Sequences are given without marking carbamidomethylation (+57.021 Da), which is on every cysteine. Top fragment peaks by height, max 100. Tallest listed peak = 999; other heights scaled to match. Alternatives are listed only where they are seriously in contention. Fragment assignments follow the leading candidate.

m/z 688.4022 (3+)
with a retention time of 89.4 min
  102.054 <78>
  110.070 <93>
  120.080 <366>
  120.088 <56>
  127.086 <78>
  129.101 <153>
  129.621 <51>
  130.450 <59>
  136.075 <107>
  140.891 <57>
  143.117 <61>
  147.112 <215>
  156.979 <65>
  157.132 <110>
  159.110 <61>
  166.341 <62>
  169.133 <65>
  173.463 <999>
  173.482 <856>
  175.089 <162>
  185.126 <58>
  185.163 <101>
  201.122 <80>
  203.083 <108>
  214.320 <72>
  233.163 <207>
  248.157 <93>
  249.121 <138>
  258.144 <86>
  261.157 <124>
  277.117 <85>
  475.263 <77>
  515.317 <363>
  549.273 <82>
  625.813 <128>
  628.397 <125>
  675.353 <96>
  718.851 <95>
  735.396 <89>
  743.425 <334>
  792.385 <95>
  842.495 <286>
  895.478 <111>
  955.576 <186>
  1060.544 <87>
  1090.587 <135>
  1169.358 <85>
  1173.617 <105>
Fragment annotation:
120.080 → Imm-F
515.317 → y5
743.425 → y7
842.495 → y8
147.112 → y1
233.163 → a2
955.576 → y9
129.101 → y1-H2O
1090.587 → b10-H2O
628.397 → y6
261.157 → b2
248.157 → y2
110.070 → Imm-H
201.122 → y4-NH3²⁺
Possible sequences:
  IFSPHVVNLTLVDLPGITK (90%)
Modified residues: none | Matched intensity: 37% | Cleavages seen: 8 of 18 | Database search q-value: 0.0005 | Precursor neutral mass: 2062.185 Da

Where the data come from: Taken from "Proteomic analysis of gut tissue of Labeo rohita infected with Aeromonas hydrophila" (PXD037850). The sample is from Labeo rohita. Proteomic comparison of intestine tissue of Labeo rohita (rohu) infected with Aeromonas hydrophila versus PBS-injected controls, sampled 48 hours after challenge. Label-free discovery proteomics on four pooled samples per group, with targeted SRM validation. Experimental condition: material: intestine tissue; treatment: vehicle (PBS injection); time: 48 hours post infection. Protease: trypsin. Instrument and fragmentation method: Orbitrap Fusion, HCD.